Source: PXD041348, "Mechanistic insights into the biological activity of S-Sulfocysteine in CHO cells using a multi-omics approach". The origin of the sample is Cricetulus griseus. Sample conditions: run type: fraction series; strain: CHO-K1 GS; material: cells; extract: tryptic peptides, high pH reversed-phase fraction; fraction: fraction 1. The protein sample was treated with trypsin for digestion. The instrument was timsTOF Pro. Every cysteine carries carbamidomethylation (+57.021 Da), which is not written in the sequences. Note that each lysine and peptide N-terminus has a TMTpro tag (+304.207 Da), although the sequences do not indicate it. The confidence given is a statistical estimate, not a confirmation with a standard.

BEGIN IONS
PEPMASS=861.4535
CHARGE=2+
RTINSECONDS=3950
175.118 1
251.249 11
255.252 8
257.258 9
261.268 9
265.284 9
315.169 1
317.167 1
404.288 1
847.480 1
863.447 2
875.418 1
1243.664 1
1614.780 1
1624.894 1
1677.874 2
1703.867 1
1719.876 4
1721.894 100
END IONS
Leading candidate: VSAAVDTPAQESSR [low, 60%]; VTEGRENPRM(ox)GR [very low, 5%]
More than one peptide fits the precursor and some of the fragments.
Precursor neutral mass: 1720.892 Da
Fragment annotation, assuming the first: y1 at 175.118, b1 at 404.288, b6 at 847.480, y8 at 875.418, parent at 1721.894